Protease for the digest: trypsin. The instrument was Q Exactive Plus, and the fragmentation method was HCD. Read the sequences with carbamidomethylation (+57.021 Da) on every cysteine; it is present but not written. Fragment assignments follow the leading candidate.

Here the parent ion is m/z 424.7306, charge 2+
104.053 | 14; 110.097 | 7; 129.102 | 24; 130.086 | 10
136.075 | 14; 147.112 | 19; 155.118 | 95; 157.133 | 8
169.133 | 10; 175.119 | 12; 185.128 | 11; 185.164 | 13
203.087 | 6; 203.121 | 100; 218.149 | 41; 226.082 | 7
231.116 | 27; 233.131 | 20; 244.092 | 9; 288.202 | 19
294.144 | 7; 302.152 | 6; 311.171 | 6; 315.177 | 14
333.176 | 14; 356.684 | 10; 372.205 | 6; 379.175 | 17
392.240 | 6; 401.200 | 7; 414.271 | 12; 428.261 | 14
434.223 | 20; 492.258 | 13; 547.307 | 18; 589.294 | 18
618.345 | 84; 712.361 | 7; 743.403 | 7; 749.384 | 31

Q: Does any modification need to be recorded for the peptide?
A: None to report.

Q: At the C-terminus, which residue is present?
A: K, lysine.

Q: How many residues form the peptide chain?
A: It has 8 residues.

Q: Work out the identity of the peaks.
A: a2 = 203.12, y6 = 618.35, y2 = 218.15, y7 = 749.38, b2 = 231.12, y1-H2O = 129.10, y4 = 434.22, y1 = 147.11, y5 = 547.31, y3 = 333.18, immonium M = 104.05, AL internal = 185.13, y1-NH3 = 130.09, AL-CO internal = 157.13, ALTD internal = 401.20, b3 = 302.15

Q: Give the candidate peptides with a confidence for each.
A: VMALTDAK
Confidence in the match: confident, 99%

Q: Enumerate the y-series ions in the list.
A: y1, y2, y3, y4, y5, y6 and y7.

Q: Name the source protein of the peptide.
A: Probable alanine--tRNA ligase, chloroplastic (AXG93_1864s1150, A0A176WPA5), residues 730 to 737; number of other genes with the same peptide: 1.

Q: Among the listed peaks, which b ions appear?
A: b2 and b3.